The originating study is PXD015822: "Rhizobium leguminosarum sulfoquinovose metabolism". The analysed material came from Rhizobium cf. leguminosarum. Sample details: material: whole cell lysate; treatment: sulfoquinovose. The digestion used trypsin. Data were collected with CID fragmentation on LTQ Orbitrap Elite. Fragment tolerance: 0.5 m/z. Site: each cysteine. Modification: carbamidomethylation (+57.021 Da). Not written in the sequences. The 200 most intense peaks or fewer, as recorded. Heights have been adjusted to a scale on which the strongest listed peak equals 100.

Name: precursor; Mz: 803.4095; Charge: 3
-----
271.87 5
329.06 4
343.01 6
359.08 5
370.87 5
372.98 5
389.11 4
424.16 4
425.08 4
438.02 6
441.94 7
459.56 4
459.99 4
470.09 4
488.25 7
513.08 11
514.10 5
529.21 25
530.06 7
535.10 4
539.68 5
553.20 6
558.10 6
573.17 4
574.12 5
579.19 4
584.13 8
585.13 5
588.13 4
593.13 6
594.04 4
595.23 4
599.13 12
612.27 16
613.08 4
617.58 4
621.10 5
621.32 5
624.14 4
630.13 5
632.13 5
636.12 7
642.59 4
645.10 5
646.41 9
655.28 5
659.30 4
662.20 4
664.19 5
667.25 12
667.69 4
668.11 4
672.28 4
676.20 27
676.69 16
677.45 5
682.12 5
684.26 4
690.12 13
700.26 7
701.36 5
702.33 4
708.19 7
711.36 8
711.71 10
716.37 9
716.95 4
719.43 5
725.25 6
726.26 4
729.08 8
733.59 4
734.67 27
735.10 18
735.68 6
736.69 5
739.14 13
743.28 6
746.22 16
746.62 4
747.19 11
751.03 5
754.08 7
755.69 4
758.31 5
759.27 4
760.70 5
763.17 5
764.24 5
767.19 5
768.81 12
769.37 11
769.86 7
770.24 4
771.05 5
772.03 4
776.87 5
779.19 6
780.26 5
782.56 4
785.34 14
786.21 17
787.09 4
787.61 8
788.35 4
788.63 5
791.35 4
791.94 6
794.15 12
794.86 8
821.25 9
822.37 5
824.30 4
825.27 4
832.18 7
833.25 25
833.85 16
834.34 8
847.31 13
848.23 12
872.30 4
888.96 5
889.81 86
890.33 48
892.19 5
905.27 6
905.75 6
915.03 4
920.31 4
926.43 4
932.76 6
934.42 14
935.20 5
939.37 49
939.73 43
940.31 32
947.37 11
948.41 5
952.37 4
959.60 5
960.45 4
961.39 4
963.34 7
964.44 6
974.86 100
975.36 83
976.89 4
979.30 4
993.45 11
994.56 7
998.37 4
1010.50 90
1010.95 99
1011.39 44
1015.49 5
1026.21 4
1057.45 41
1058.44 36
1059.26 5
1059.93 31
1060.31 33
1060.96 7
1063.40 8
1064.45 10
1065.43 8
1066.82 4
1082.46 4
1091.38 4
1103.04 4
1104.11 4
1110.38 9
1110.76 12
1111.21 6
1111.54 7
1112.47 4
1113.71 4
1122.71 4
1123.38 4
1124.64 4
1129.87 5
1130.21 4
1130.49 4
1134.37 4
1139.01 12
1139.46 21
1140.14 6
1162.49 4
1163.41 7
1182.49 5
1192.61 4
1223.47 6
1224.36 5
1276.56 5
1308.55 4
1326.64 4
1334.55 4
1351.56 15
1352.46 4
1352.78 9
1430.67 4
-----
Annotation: [(599.13, "y5"), (746.22, "y6"), (847.31, "y7"), (1057.45, "y9"), (529.21, "y9++"), (711.71, "y12++"), (768.81, "y13++"), (833.25, "y14++"), (889.81, "y15++"), (939.37, "y16++"), (974.86, "y17++"), (1010.95, "y18++"), (1060.31, "y19++"), (1110.76, "y20++"), (1139.46, "y21++"), (389.11, "b4"), (1124.64, "b11"), (1351.56, "b13"), (676.20, "b13++"), (513.08, "y13+++ or b6-H2O"), (612.27, "b12++ or b7-H2O"), (1352.46, "b13 isotope")]
ID: MGTVAAVIEDHVQPITFPEPEK - secure
Chemical formula: C108H170N26O34S
Mass error: -1.1 ppm
Observed mass: 2407.207 Da